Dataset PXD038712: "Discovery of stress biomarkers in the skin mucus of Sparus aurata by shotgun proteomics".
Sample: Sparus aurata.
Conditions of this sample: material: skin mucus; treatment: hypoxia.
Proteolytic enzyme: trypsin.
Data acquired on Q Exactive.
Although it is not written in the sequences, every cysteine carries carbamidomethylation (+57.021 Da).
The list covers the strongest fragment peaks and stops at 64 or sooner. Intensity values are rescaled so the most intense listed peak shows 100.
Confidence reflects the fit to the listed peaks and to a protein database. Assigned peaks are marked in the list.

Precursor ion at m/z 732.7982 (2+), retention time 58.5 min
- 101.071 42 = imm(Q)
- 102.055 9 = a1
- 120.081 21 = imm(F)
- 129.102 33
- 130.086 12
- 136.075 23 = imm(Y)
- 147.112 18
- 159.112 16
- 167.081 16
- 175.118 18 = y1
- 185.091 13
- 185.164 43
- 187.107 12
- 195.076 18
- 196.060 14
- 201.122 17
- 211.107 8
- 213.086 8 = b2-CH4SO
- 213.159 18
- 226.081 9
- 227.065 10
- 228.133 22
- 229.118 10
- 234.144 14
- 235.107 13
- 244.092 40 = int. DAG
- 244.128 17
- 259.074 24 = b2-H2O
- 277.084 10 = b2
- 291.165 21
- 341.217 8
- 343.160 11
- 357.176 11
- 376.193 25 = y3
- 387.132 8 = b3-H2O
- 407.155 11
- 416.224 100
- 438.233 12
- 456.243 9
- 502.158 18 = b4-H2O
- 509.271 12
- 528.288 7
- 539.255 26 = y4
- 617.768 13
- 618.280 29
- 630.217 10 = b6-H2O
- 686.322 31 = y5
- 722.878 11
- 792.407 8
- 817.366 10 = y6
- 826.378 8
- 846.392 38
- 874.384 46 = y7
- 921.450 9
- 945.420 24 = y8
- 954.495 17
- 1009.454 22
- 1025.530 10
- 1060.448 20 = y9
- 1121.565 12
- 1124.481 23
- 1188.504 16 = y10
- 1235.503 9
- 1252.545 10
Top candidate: EM(ox)QDAGMFYSNR - firm
Molecular formula: C60H89N17O22S2 | From protein: Adenylyl cyclase-associated protein (CAP1, A0A671U7N5) | Residues: 156-167 | Observed mass: 1463.582 Da | Order taken from the database: E1-M2, S10-N11
Probably mixed in: IVQDYLDSDPSGR, 2+, precursor 732.85. Ions: b2 213.16, b3 341.22, y4 416.22, b4 456.24, y6 618.28, y8 846.39, y9 1009.45, y10 1124.48, y11 1252.55